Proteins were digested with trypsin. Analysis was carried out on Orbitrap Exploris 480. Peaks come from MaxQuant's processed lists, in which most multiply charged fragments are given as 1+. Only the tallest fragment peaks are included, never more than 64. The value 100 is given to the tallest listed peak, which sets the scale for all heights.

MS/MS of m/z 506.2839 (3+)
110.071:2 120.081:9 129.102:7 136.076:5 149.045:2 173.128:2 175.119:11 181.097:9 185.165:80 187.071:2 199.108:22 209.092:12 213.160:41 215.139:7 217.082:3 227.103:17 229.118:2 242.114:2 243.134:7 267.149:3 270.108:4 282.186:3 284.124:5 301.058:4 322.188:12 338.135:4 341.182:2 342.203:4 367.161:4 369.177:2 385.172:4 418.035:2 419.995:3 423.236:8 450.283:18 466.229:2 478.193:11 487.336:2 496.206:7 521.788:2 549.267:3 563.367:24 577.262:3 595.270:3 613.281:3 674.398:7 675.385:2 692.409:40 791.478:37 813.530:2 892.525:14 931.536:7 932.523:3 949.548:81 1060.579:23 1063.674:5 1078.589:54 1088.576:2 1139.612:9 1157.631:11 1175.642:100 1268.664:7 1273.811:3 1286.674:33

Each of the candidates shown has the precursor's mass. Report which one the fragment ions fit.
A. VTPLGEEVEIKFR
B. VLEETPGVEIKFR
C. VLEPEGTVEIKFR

Best fit: C
Matching the b and y ions to the spectrum gives 7 for A, 10 for B and 13 for C.

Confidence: 99%
Explained peaks: 175.119 y1 | 322.188 y2 | 450.283 y3 | 563.367 y4 | 282.186 y4^2 | 692.409 y5 | 791.478 y6 | 892.525 y7 | 949.548 y8 | 1078.589 y9 | 1175.642 y10 | 213.160 b2 | 342.203 b3 | 674.398 y5-H2O | 675.385 y5-NH3 | 931.536 y8-H2O | 932.523 y8-NH3 | 1060.579 y9-H2O | 1157.631 y10-H2O | 1286.674 y11-H2O | 185.165 a2 | 187.071 EG internal | 199.108 EP-CO internal | 209.092 EP-H2O internal | 215.139 LE-CO internal | 227.103 EP internal | 229.118 VE internal | 243.134 LE internal | 284.124 PEG internal | 385.172 PEGT internal | 613.281 PEGTVE internal | 120.081 immonium F